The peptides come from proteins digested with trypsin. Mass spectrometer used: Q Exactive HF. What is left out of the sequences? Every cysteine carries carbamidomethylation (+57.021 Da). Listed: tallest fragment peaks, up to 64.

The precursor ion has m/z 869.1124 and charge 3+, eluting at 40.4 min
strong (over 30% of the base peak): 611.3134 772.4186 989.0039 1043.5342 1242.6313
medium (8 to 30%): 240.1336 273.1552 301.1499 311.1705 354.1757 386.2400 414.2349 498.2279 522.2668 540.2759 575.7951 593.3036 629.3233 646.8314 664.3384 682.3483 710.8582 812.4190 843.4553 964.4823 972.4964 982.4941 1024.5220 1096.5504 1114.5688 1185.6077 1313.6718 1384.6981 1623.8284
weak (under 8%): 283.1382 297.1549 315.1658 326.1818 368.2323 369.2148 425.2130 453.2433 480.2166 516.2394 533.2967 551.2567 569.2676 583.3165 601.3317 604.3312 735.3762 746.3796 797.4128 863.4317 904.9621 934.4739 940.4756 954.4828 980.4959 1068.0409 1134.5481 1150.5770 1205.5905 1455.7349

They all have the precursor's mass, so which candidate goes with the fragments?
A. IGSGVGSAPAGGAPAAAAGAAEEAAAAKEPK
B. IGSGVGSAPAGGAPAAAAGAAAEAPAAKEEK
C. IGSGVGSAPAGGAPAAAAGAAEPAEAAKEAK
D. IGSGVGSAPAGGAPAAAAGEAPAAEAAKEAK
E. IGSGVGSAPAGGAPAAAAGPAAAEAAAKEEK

Final answer: B, IGSGVGSAPAGGAPAAAAGAAAEAPAAKEEK.

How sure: 99%
Assignments: 989.0039 y23(2+), 772.4186 y7, 611.3134 b8-H2O, 1242.6313 y13, 1043.5342 y10, 1114.5688 y11, 843.4553 y8, 982.4941 b13, 1623.8284 y18, 972.4964 y9, 812.4190 y18(2+), 1096.5504 y26(2+), 593.3036 y12(2+), 1313.6718 y14, 301.1499 internal GSGV, 386.2400 a5, 240.1336 b3-H2O, 1384.6981 y15, 354.1757 internal PAGGA, 1024.5220 y24(2+), 629.3233 b8, 540.2759 b7-H2O, 1185.6077 y12, 522.2668 y10(2+), 311.1705 internal APAA, 964.4823 b13-H2O, 414.2349 b5, 1455.7349 y16, 904.9621 y21(2+), 601.3317 a8, 533.2967 y4, 1068.0409 y25(2+), 1150.5770 b15, 604.3312 y5, 453.2433 b6-H2O, 863.4317 p-NH3(3+), 954.4828 y9-H2O, 315.1658 b4, 297.1549 b4-H2O, 797.4128 b10, 980.4959 y23-NH3(2+), 283.1382 internal PAGG, 940.4756 y22(2+)